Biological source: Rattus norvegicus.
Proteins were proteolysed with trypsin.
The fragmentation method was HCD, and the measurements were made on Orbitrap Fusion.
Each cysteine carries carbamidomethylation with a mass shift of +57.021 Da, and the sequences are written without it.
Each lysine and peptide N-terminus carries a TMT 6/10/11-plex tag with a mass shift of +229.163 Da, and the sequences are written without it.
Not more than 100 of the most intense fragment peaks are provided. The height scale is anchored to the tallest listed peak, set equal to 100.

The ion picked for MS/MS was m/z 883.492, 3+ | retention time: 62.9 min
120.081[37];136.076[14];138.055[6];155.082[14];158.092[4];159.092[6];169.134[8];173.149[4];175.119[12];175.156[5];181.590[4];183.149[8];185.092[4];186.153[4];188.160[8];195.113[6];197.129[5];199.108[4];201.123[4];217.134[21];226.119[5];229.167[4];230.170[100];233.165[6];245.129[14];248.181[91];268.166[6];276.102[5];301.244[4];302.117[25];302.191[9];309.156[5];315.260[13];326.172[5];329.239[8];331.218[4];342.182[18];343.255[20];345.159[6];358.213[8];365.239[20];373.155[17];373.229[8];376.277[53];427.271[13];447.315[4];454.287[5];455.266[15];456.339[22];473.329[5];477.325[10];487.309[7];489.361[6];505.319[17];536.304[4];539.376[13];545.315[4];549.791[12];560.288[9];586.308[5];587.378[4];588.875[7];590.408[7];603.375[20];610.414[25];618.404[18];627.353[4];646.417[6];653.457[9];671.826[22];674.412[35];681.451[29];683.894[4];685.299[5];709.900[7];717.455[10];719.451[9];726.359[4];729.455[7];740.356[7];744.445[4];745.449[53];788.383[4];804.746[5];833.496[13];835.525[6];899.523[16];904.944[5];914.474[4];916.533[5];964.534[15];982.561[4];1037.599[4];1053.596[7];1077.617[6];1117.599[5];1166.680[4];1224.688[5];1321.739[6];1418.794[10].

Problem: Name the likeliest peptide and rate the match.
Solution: ILM(+15.99)AAPGM(+15.99)AIPPFIMNTLEK (0.99)

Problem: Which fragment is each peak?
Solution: y1 (376.28); y2 (505.32); y3 (618.40); y4 (719.45); y5 (833.50); y6 (964.53); y7 (1077.62); y8 (1224.69); y9 (1321.74); y10 (1418.79); y10++ (709.90); b1 (343.26); b2 (456.34); b3 (603.38); b4 (674.41); b5 (745.45); b7 (899.52); b9 (1117.60); y2-H2O (487.31); b3-CH4SO (539.38); b4-CH4SO (610.41); b5-CH4SO (681.45); b7-CH4SO (835.53); b8-CH4SO (982.56); b9-CH4SO (1053.60); b10-CH4SO (1166.68); a1 (315.26); a4 (646.42); a5 (717.46); APG internal (226.12); GM(+15.99)A internal (276.10); PGM(+15.99) internal (302.12); PPF internal (342.18); PFI internal (358.21); APGM(+15.99) internal (373.16); IPPF internal (455.27); PPFIM internal (586.31); imm(F) (120.08); whole tag (230.17)